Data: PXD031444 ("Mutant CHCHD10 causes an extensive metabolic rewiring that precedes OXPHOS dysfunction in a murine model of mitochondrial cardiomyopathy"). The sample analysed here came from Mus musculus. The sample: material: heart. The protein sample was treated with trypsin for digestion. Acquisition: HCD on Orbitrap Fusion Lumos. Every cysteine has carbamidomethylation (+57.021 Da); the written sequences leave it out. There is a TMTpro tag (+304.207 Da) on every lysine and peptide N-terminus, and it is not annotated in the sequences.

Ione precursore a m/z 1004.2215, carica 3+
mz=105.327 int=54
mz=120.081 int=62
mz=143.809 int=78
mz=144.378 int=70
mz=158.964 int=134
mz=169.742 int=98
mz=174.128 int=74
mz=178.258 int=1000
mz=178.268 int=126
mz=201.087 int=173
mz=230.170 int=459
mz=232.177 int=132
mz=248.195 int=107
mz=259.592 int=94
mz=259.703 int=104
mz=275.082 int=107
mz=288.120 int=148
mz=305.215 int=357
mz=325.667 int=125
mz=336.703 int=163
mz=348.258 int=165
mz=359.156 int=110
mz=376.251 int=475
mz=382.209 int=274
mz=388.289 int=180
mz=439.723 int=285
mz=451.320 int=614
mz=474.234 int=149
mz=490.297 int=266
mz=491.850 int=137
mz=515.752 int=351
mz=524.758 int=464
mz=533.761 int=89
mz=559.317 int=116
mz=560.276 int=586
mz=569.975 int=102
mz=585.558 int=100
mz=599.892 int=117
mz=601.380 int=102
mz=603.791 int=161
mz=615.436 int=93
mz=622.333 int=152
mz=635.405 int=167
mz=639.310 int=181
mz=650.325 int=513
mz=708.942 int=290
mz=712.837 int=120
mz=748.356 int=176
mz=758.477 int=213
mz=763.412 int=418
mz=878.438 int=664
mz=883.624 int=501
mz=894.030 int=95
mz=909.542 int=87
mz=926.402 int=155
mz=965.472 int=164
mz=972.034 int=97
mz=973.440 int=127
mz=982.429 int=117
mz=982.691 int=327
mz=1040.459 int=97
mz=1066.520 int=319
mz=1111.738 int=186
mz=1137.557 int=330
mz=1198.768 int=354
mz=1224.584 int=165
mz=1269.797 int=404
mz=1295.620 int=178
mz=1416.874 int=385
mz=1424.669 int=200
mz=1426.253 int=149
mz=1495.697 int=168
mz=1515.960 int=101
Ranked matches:
#1 ANCIDSTASAEAVFASEVKK - 99%
PTMs: only the fixed ones; Formula: C112[13C]21H219N27[15N]6O42S; Theoretical neutral mass: 3009.6263 Da; Cleavages seen: 19 of 19; Protein's organism: Mus musculus
Identified fragments:
mz,ion
120.08,imm F
201.09,AE internal
275.08,NC internal
288.12,SAE internal
305.22,tag ion
348.26,a1
359.16,ASAE internal
376.25,b1
451.32,y1
490.30,b2
491.85,y3^2
599.89,y5^2
622.33,a3
635.41,y6^2
650.33,b3
708.94,y7^2
758.48,y8^2
763.41,b4
878.44,b5
883.62,y2
894.03,y11^2
965.47,b6
982.69,y3
1066.52,b7
1111.74,y4
1137.56,b8
1198.77,y5
1224.58,b9
1269.80,y6
1295.62,b10
1416.87,y7
1424.67,b11
1495.70,b12
1515.96,y8